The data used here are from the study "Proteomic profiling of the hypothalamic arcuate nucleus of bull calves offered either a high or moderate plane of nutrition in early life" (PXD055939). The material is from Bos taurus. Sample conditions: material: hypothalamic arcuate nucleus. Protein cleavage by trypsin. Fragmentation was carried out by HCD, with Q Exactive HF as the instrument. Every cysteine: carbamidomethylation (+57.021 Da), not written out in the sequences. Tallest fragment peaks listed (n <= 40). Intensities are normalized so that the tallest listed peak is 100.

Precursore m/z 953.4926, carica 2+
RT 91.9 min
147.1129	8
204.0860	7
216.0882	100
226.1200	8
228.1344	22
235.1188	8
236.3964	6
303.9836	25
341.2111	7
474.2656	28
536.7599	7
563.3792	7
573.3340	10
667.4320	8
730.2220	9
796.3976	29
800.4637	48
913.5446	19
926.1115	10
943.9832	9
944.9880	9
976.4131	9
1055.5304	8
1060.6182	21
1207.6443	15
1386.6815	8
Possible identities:
1. LNLDNEM[+15.9949]FIGGLVGAAQK	90%
Modifications: oxidation on M7
Molecular formula: C83H136N22O27S
Error: +2.1 ppm
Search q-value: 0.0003
From protein: Contactin associated protein 1 (CNTNAP1, F1MJQ2)
Position in protein: 295-312
Species: Bos taurus
Measured neutral mass: 1904.971 Da
Peak identities:
y1: 147.1129
y5: 474.2656
y6: 573.3340
y9: 800.4637
y10: 913.5446
y11: 1060.6182
y12: 1207.6443
b2: 228.1344
b8-NH3: 976.4131
precursor-NH3++: 944.9880